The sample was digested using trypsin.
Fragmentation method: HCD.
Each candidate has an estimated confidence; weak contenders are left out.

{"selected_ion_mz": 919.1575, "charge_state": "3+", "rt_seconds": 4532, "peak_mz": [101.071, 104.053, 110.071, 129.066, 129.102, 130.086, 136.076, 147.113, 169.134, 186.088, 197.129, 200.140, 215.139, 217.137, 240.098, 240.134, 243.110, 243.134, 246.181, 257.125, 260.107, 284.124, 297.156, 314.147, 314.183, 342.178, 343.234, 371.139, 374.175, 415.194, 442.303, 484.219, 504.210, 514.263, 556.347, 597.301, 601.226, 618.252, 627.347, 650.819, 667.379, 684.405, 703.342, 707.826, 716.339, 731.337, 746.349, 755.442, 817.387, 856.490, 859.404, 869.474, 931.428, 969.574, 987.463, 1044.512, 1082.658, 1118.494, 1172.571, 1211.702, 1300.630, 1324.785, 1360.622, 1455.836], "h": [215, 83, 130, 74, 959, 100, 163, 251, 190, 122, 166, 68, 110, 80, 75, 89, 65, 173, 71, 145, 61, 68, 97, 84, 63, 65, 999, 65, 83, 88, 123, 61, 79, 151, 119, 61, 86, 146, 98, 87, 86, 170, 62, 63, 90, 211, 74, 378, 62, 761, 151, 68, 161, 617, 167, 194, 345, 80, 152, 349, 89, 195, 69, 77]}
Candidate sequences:
- GQKPGEGYNIQQMLEILTAQNVPVK (firm)
PTMs: none; Molecular formula: C121H199N33O38S; Calculated monoisotopic mass: 2754.4375 Da; Explained intensity: 83%; Precursor neutral mass: 2754.451 Da; Order taken from the database: G1-Q2, P4-E6, G7-Y8
Assignments: 101.071 (immonium Q), 104.053 (immonium M), 129.102 (y1-18), 130.086 (y1-17), 136.076 (immonium Y), 147.113 (y1), 169.134 (int(VP-28)), 186.088 (b2), 197.129 (int(VP)), 215.139 (int(LT)), 243.110 (int(QN)), 243.134 (int(LE)), 246.181 (y2), 257.125 (int(QQ)), 260.107 (int(QM)), 284.124 (int(PGE)), 297.156 (b3-17), 314.147 (int(AQN)), 314.183 (b3), 342.178 (int(QNV)), 343.234 (y3), 374.175 (int(MLE)), 415.194 (int(TAQN)), 442.303 (y4), 504.210 (int(PGEGY)), 556.347 (y5), 597.301 (b6), 618.252 (int(PGEGYN)), 650.819 (b12(2+)), 667.379 (y6-17), 684.405 (y6), 707.826 (b13-17(2+)), 716.339 (b13(2+)), 755.442 (y7), 817.387 (b8), 856.490 (y8), 931.428 (b9), 969.574 (y9), 1044.512 (b10), 1082.658 (y10), 1172.571 (b11), 1211.702 (y11), 1300.630 (b12), 1324.785 (y12), 1455.836 (y13)